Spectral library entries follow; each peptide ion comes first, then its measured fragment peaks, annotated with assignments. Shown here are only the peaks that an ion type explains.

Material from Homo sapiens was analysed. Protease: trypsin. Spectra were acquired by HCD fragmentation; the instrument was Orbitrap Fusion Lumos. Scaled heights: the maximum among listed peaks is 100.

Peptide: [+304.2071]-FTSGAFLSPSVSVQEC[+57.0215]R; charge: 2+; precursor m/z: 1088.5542
175.119   48 y1
305.214   64 tag ion
318.123   11 y2-NH3
335.150   60 y2
424.289   40 a1
452.283   100 b1
464.192   13 y3
553.331   42 b2
592.251   14 y4
598.320   9 int(PSVSVQ)
612.369   11 a3
640.362   21 b3
697.384   31 b4
740.427   21 a5
768.422   67 b5
778.351   19 y6
877.418   11 y7
887.495   14 a6
915.490   84 b6
964.444   8 y8
1028.575   66 b7
1044.482   13 y9-NH3
1061.505   96 y9
1080.049   38 precursor-NH3^2
1097.596   16 b8-H2O
1098.602   17 b8-H2O 13C
1115.605   61 b8
1116.610   67 b8 13C
1148.537   70 y10
1149.539   77 y10 13C
1261.621   35 y11
1262.626   43 y11 13C
1408.690   40 y12
1479.728   22 y13
1480.729   27 y13 13C
1536.743   31 y14
1537.752   47 y14 13C
1623.779   36 y15
1624.784   59 y15 13C
1707.809   11 y16-NH3
1724.827   41 y16
Certainty: confident, 99%

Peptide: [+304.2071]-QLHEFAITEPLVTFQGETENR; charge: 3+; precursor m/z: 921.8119
110.071   10 imm. H
120.081   6 imm. F
175.119   4 y1
183.149   10 int(PL-CO)
201.123   2 int(VT)
211.144   12 int(PL)
221.128   2 int(TF-CO)
249.123   2 int(TF)
289.162   8 y2
305.214   2 tag ion
310.212   4 int(PLV)
328.150   3 int(TEP)
342.212   27 b3^2
406.733   82 b4^2
411.260   2 int(PLVT)
433.273   10 b1
480.267   64 b5^2
506.780   2 b6-H2O^2
507.274   16 b6-NH3^2
515.786   100 b6^2
519.252   6 y4
546.357   25 b2
558.330   9 int(PLVTF)
572.328   11 b7^2
613.846   29 b8-H2O^2
622.852   3 b8^2
655.421   3 a3
678.368   12 b9-H2O^2
683.417   13 b3
687.374   7 b9^2
695.853   3 y12^2
705.316   15 y6
735.899   5 b10^2
736.401   6 b10^2 13C
812.459   15 b4
816.348   3 y7-NH3
833.375   12 y7
959.527   11 b5
980.442   17 y8
1002.569   2 a6
1030.564   15 b6
1081.490   42 y9
1143.649   11 b7
1180.558   20 y10
1226.686   5 b8-H2O
1244.693   3 b8
1293.643   11 y11
1355.726   3 b9-H2O
1372.687   2 y12-H2O
1373.732   4 b9
1390.695   80 y12
1501.727   2 y13-H2O
1519.737   7 y13
1520.740   11 y13 13C
1620.785   18 y14
1621.788   26 y14 13C
1733.870   4 y15
1734.871   8 y15 13C
Certainty: confident, 99%

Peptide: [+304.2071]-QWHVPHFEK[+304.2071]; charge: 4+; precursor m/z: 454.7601
110.071   82 imm. H
120.081   100 imm. F
159.092   47 imm. W
207.124   58 int(PH-CO)
209.140   15 int(HV-CO)
235.119   49 int(PH)
237.134   8 int(HV)
249.123   12 int(FE-CO)
257.140   5 int(HF-CO)
277.118   3 int(FE)
281.680   3 y2-H2O^2
285.135   8 int(HF)
296.151   4 int(WH-CO)
305.214   25 tag ion
324.145   11 int(WH)
334.187   5 int(HVP)
363.868   3 b6^3
370.196   3 b3-NH3^2
378.709   55 b3^2
382.187   6 int(PHF)
405.278   14 a1
423.215   7 int(WHV)
428.243   24 b4^2
432.749   23 y4^2
433.273   70 b1
451.320   62 y1
471.245   2 int(HVPH)
472.270   2 y5-H2O^2
476.770   5 b5^2
481.275   11 y5^2
511.230   5 int(PHFE)
530.808   3 y6^2
545.300   9 b6^2
562.353   14 y2-H2O
580.362   55 y2
591.358   14 a2
619.352   36 b2
727.430   42 y3
756.410   35 b3
827.483   5 a4
855.479   27 b4
864.490   4 y4
961.541   15 y5
Certainty: confident, 99%

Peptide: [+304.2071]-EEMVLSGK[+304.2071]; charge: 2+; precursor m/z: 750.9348
305.215   50 tag ion
406.263   14 a1
434.259   35 b1
451.322   100 y1
508.343   37 y2
535.306   9 a2
563.301   42 b2
595.376   57 y3
666.349   6 a3
694.342   65 b3
708.460   57 y4
741.934   23 precursor-H2O^2
765.417   13 a4
793.411   71 b4
807.528   20 y5
906.495   52 b5
938.570   16 y6
975.512   16 b6-H2O
1050.551   14 b7
1067.612   22 y7
Certainty: confident, 99%

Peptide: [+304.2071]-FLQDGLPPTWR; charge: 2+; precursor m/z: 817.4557
120.081   4 imm. F
159.092   3 imm. W
175.119   13 y1
296.160   3 int(PPT)
305.214   10 tag ion
344.172   2 y2-NH3
361.198   4 y2
424.288   9 a1
452.283   22 b1
482.239   3 int(PPTW)
537.373   3 a2
542.272   3 y4-NH3
559.299   3 y4
565.367   12 b2
639.325   26 y5-NH3
656.352   35 y5
693.426   7 b3
769.436   2 y6
808.452   32 b4
826.457   100 y7
865.475   21 b5
941.484   11 y8
950.564   15 a6
978.559   32 b6
1052.519   2 y9-NH3
1069.543   9 y9
1182.628   19 y10
Certainty: confident, 99%